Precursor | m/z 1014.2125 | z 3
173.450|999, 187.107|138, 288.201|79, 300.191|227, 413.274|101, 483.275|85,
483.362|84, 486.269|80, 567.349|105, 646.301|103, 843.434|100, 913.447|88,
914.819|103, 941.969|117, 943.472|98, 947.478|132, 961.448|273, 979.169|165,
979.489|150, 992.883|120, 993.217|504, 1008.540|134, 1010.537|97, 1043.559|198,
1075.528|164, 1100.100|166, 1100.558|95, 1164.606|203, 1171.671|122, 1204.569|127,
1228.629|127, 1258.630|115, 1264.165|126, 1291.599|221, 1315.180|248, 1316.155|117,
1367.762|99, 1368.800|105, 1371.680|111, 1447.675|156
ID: SVLLTAEELKSPVILGVSEGAGKYM[Oxidation]TGFK, probability 90%
Formula: C137H226N32O43S | Theoretical neutral mass: 3039.6202 Da | Error: -1.5 ppm | Cleavages seen: 13 of 28 | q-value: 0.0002
Marked peaks:
187.107	b2
300.191	b3
413.274	b4
567.349	b6-H2O
646.301	y12++
843.434	b8
947.478	y8
992.883	prec-CH4SO+++
1008.540	prec-NH3+++
1075.528	y10
1171.671	b11
1204.569	y11
1228.629	y23++
1264.165	y24++
1291.599	y12
1367.762	b13
1447.675	y14

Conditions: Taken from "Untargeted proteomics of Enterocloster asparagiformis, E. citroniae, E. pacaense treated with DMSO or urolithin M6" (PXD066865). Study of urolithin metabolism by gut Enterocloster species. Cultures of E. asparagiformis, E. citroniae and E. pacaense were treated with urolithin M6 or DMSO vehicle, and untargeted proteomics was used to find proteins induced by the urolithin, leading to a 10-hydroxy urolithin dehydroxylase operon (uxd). Experimental condition: material: cell lysate; treatment: vehicle (DMSO); time: 4 h. Enzymatic digestion was performed using trypsin. Acquisition instrument: Orbitrap Fusion.